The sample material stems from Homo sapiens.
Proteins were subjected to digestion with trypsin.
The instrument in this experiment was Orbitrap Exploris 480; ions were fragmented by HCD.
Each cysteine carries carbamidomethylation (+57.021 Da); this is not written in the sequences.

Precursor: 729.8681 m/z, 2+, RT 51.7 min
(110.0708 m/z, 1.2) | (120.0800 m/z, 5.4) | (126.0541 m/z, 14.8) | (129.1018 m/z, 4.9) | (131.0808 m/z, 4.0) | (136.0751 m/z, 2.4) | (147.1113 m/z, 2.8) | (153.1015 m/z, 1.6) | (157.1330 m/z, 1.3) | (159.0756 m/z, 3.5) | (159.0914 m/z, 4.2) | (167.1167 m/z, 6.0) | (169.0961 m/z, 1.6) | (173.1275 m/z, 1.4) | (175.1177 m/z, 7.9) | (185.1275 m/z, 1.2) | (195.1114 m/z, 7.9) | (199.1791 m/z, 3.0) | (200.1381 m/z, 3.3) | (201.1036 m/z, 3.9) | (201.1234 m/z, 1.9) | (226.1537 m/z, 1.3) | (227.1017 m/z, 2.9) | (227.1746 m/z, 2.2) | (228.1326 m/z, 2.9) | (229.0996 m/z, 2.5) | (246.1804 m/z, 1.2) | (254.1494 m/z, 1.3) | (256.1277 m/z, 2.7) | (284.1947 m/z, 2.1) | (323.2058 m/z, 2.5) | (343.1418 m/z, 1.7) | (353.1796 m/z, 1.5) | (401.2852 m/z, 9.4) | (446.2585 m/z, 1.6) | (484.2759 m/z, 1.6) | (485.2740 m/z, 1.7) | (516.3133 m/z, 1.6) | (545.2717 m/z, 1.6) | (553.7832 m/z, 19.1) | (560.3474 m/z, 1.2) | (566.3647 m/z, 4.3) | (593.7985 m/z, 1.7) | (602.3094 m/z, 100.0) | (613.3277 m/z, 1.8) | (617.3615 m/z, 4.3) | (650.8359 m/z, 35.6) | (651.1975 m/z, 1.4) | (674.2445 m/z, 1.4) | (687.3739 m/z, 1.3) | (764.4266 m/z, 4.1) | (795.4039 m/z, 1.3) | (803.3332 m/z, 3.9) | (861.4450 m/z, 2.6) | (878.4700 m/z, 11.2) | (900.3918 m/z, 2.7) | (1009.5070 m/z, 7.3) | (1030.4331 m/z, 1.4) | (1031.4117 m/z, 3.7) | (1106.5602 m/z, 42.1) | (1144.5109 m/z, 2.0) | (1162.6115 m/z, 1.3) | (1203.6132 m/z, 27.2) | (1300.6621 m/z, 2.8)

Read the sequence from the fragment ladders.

Precursor m/z 729.8681 at 2+ works out to 1457.722 Da neutral mass.

y-ion ladder, read starting at the C-terminus, from H2O plus a proton (19.018):
y1 175.1177: +156.0999 = R
y3 401.2852: +226.1675 = a gap consistent with L/I + L/I
y4 516.3133: +115.0281 = D
y5 617.3615: +101.0482 = T
y6 764.4266: +147.0651 = F
y7 878.4700: +114.0434 = N
y8 1009.5070: +131.0370 = M
y9 1106.5602: +97.0532 = P
y10 1203.6132: +97.0530 = P
y11 1300.6621: +97.0489 = P
Interval from the last y ion to the full peptide (MH+): 158.07 = possibly A + S, or G + T

b series, N-terminal residue first, counted from a proton (1.007):
b2 159.0756: +158.0683 = possibly A + S, or G + T
b3 256.1277: +97.0521 = P
b4 353.1796: +97.0519 = P

Partial sequence: (158.0683 Da)PPPMNFTD(226.1675 Da)R.

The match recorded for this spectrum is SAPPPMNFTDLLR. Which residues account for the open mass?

158.0683: SA, 158.069 by calculation
226.1675: LL, 226.168 by calculation
Total: 1457.734 Da calculated, 1457.722 Da from the precursor.

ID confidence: almost certain
Peaks accounted for:
ion	m/z
imm F	120.0800
a2	131.0808
b2	159.0756
internal PP-CO	167.1167
internal AP	169.0961
y1	175.1177
internal PP	195.1114
internal LL-CO	199.1791
internal PM-CO	201.1036
internal LL	227.1746
a3	228.1326
internal PM	229.0996
b3	256.1277
internal PMN	343.1418
b4	353.1796
y3	401.2852
y4	516.3133
y9-NH3++	545.2717
y9++	553.7832
y10-NH3++	593.7985
y10++	602.3094
y5	617.3615
y11++	650.8359
y6	764.4266
y7-NH3	861.4450
y7	878.4700
y8	1009.5070
y9	1106.5602
y10	1203.6132
y11	1300.6621